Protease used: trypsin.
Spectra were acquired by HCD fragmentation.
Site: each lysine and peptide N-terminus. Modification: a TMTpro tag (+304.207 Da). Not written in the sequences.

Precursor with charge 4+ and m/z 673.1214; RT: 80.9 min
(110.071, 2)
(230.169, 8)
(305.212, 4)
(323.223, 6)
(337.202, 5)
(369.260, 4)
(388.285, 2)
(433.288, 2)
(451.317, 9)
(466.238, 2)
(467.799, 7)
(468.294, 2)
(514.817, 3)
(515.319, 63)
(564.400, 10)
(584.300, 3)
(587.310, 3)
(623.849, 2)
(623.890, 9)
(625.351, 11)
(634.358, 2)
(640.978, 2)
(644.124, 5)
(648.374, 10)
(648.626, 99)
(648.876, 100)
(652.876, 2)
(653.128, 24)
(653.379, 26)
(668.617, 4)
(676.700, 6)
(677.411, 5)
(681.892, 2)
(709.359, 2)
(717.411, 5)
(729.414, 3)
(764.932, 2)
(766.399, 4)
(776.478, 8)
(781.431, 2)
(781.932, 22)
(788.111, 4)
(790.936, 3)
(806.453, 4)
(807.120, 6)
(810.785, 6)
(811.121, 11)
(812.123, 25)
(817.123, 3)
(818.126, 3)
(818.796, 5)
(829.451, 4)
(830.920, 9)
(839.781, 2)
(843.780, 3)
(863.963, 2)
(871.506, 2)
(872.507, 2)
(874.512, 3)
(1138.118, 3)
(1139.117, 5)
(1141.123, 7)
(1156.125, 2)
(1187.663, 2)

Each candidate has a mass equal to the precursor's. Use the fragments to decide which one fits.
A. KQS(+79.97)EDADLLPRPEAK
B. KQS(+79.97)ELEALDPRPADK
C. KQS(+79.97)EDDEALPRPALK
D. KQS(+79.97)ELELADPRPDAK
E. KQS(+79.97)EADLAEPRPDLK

E - KQS(+79.97)EADLAEPRPDLK.

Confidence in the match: near certain
Assigned peaks:
mz,ion
305.212,intact tag
369.260,b1^2
433.288,b2^2
451.317,y1
466.238,int PRPD
467.799,b3-H3PO4^2
515.319,y6^2
564.400,y2
625.351,b6-H3PO4^2
648.626,precursor-H3PO4^4
648.876,precursor-H3PO4^4 M+1
668.617,precursor-H2O^4
681.892,b7-H3PO4^2
709.359,b13^3
717.411,b8-H3PO4^2
729.414,y10^2
764.932,y11^2
766.399,b8^2
776.478,y4
781.932,b9-H3PO4^2
829.451,y12^2
830.920,b9^2
863.963,y13-H3PO4^2